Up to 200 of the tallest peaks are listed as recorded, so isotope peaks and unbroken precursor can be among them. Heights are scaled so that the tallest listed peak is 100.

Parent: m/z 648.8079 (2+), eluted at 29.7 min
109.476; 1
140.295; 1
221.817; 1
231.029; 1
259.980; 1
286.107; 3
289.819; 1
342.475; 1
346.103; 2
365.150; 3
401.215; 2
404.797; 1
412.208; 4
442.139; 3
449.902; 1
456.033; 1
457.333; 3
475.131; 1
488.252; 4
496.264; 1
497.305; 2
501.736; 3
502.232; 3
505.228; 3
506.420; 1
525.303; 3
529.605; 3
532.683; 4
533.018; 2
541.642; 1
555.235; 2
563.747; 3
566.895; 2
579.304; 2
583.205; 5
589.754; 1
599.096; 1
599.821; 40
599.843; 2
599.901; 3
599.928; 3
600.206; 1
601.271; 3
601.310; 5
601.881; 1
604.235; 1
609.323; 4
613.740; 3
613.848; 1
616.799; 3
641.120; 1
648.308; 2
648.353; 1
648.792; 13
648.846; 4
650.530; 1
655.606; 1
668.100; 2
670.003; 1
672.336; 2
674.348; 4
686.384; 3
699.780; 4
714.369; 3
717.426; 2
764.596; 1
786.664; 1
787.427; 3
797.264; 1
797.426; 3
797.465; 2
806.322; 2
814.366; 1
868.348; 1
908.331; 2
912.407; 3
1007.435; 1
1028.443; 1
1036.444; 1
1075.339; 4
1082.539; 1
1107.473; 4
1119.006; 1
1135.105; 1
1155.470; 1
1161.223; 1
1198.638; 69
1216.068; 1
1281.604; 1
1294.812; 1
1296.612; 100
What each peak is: 401.215 = y3 | 488.252 = y4 | 674.348 = y6 | 787.427 = y7 | 412.208 = b3-H3PO4 | 525.303 = b4-H3PO4 | 599.821 = p-H3PO4++ | 1296.612 = p
Top candidate: RWS[+79.9663]IVSSPER
Probability: 90%
Lower-ranked matches: -
PTMs: phosphorylation on S3; Molecular formula: C53H86N17O19P; Error: -0.9 ppm; Explained intensity: 41%; Bonds covered: 4 of 9; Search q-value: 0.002; Protein match: Tyrosine-protein phosphatase non-receptor type 13 (PTPN13, Q12923); Protein positions: 1080-1089; Organism: Homo sapiens

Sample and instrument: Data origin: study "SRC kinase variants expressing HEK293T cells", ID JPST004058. Organism: Homo sapiens. Sample conditions: strain: HEK293T; material: cell lysate; extract: TiO2 phosphopeptide enrichment; genotype: GFP only (control). Proteolytic enzyme: trypsin.